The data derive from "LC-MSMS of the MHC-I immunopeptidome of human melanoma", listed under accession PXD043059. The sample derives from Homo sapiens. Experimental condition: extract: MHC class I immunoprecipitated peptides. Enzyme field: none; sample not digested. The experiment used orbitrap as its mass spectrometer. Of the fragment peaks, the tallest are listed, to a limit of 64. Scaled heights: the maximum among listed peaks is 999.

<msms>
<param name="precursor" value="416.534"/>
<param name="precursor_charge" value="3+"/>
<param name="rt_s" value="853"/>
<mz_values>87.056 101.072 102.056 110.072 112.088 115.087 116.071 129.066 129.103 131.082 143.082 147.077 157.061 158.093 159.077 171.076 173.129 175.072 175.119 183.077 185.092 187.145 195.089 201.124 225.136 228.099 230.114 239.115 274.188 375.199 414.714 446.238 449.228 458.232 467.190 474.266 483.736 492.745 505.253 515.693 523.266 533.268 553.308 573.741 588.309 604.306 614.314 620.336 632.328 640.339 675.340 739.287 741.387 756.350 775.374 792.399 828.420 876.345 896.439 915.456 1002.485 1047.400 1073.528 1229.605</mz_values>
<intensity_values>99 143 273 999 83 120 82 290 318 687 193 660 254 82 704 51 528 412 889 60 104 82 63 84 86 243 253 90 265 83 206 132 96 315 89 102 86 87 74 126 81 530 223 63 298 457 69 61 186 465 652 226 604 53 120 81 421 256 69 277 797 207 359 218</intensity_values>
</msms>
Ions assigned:
175.119,y1
1002.485,y9
147.077,a2
741.387,y6
640.339,y5
828.420,y7
175.072,b2
1073.528,y10
458.232,y8 2+
915.456,y8
157.061,b2-H2O
228.099,b3-H2O
553.308,y4
414.714,y7 2+
449.228,y8-H2O 2+
492.745,y9-H2O 2+
112.088,immonium R-NH3
158.093,y1-NH3
Leading candidate: SSASSSTSSYKR
Certainty: 99%
PTMs: none
Calculated monoisotopic mass: 1246.5790 Da
Explained intensity: 40%
Bonds covered: 8 of 11
Measured neutral mass: 1246.580 Da
Order not fixed by the main ion series: S9-K11